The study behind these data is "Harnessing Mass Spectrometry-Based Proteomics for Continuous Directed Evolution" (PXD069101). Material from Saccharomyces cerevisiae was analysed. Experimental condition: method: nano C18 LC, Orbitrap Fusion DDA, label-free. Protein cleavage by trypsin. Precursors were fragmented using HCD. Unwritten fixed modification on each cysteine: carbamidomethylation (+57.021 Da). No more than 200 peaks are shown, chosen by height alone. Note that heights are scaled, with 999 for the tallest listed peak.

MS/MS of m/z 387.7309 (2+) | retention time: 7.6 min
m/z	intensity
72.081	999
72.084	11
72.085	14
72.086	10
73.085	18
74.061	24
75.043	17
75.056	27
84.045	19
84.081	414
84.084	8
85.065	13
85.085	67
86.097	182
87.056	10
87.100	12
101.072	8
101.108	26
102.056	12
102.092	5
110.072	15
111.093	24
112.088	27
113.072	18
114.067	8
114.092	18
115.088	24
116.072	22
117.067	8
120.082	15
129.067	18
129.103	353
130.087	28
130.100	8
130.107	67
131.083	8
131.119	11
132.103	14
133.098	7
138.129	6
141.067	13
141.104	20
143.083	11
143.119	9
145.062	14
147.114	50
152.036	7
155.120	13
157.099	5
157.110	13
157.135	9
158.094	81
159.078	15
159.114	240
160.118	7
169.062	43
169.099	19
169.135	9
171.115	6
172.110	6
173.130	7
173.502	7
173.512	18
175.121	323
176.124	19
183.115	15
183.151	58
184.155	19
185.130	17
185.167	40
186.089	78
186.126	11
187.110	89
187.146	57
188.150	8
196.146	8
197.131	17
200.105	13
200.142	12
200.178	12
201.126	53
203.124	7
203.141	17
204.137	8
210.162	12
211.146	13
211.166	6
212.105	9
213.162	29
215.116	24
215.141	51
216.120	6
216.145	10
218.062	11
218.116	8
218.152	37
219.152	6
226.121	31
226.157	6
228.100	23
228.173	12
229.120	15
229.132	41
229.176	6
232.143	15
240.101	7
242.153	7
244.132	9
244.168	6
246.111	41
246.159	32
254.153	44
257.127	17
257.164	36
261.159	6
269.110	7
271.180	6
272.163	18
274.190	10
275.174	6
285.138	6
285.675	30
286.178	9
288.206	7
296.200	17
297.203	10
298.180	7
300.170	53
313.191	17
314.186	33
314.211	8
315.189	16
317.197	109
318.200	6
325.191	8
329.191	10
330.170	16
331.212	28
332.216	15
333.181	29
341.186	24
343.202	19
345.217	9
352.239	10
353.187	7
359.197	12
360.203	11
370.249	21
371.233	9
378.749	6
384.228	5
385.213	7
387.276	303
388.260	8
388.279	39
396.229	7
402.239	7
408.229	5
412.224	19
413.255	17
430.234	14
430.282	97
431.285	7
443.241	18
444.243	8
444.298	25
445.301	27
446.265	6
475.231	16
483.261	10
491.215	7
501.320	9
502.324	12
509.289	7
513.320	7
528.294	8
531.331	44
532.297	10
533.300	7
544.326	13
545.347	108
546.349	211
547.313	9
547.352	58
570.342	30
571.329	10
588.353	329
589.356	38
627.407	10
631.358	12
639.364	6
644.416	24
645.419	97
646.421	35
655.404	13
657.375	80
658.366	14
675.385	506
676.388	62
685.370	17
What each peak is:
mz,ion
175.121,y1 +R
246.159,y2 +A
317.197,y3 +A
430.282,y4 +L
531.331,y5 +T
588.353,y6 +G
675.385,y7 +S
187.110,b2 +VS
244.132,b3 +G
157.110,y1-H2O
158.094,y1-NH3
229.132,y2-NH3
300.170,y3-NH3
413.255,y4-NH3
513.320,y5-H2O
257.164,y5-H2O^2+
570.342,y6-H2O
571.329,y6-NH3
285.675,y6-H2O^2+
657.375,y7-H2O
329.191,y7-H2O^2+
169.099,b2-H2O
226.121,b3-H2O
159.114,a2
115.088,AA-CO internal
117.067,SG-CO internal
131.083,GT-CO internal
141.067,GT-H2O internal
143.083,AA internal
145.062,SG internal
157.135,LA-CO internal
159.078,GT internal
185.130,LA internal
187.146,TL-CO internal
197.131,TL-H2O internal
215.141,TL internal
228.100,SGT-H2O internal
246.111,SGT internal
254.153,GTL-H2O internal
272.163,GTL internal
286.178,TLA internal
343.202,GTLA internal
359.197,SGTL internal
72.081,V immonium
74.061,T immonium
86.097,L/I immonium
112.088,R-NH3 immonium
87.100,L/I immonium iso1
160.118,a2 iso1
176.124,y1 iso1
188.150,TL-CO internal iso1
216.145,TL internal iso1
318.200,y3 iso1
431.285,y4 iso1
589.356,y6 iso1
676.388,y7 iso1
Candidate: VSGTLAAR [high]
Modified residues: none
Formula: C32H59N11O11
Mass error: +9.9 ppm
Matched intensity: 52%
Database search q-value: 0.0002
Taxon: Saccharomyces cerevisiae
Observed mass: 773.447 Da
Residues whose order the peaks leave open: none
Further peaks fit a co-eluting peptide: KVTIVGR (2+), giving b2 228.173, y2 232.143, y3 331.212, y4 444.298, y5 545.347, y6 644.416